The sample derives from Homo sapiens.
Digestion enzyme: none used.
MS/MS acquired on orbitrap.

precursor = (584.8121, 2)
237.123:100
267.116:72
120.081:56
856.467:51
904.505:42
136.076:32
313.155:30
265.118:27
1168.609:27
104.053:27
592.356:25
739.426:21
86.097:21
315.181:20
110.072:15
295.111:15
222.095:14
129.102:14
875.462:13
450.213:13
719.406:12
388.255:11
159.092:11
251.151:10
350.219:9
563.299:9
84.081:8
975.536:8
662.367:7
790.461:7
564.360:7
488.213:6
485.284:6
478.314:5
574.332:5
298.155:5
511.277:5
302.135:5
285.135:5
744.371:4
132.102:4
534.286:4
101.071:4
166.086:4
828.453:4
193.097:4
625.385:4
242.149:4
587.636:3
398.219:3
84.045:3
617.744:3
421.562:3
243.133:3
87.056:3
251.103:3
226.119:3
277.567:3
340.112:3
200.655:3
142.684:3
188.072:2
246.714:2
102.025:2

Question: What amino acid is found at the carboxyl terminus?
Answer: Phenylalanine (F)

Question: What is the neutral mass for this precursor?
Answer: 1167.610 Da, found by subtracting 1.00728 from the m/z and multiplying the difference by 2.

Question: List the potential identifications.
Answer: TYNKVLHFF
Chance of being right: 99%

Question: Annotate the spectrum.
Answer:
237.123 a2
120.081 imm F
856.467 b7
904.505 y7
136.076 imm Y
313.155 y2
265.118 b2
1168.609 p
86.097 imm L/I
110.072 imm H
450.213 y3
719.406 b6
251.151 internal LH
350.219 internal VLH
563.299 y4
84.081 imm K-NH3
662.367 y5
790.461 y6
478.314 internal KVLH
285.135 internal HF
534.286 y8++
166.086 y1
398.219 internal LHF
87.056 imm N

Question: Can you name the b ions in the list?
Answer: b2, b6 and b7.

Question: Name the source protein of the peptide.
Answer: Protein transport protein Sec24D (SEC24D, O94855), residues 489 to 497.

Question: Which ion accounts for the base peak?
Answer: m/z 237.123 corresponds to a2, i.e. the first 2 residues (TY), charge 1+, minus CO.